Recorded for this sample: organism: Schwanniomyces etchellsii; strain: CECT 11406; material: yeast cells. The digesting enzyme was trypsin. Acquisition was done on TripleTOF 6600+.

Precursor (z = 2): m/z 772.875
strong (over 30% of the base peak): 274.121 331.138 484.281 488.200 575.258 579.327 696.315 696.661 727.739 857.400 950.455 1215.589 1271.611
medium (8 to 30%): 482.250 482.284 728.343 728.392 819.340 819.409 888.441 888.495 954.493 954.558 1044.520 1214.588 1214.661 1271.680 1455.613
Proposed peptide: LC(cam)GPFLDYPTYAK 90%
Elemental formula: C73H105N15O20S | Calculated monoisotopic mass: 1543.7381 Da | Bonds covered: 5 of 12 | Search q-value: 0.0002 | Precursor neutral mass: 1543.735 Da
Peak annotations:
- 274.12: b2
- 331.14: b3
- 482.25: y4
- 575.26: b5
- 857.40: y7
- 1214.59: y10
- 1271.61: y11